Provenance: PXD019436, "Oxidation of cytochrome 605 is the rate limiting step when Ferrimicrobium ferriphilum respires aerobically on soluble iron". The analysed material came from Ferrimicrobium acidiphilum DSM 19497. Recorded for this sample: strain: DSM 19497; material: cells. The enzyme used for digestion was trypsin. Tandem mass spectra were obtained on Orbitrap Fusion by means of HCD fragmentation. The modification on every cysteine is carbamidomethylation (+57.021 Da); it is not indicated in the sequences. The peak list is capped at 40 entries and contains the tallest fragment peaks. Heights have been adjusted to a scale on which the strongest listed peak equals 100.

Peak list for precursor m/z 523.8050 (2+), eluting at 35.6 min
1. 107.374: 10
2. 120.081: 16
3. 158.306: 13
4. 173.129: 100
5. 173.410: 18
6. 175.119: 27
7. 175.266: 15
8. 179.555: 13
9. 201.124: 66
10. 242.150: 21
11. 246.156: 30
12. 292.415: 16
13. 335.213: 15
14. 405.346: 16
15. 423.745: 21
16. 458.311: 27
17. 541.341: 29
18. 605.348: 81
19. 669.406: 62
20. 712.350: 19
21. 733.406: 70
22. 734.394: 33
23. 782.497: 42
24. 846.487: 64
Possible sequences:
  SLLQM[+15.9949]IVAR (firm, 99%)
PTMs: oxidation on M5; Bond coverage: 6 of 8; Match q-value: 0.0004; Species: Ferrimicrobium acidiphilum; Order not fixed by the main ion series: S1-L2, I6-V7
Peaks accounted for:
175.119  y1
246.156  y2
458.311  y4
605.348  y5
733.406  y6
846.487  y7
423.745  y7²⁺
201.124  b2
669.406  y6-CH4SO
173.129  a2
242.150  internal-LQ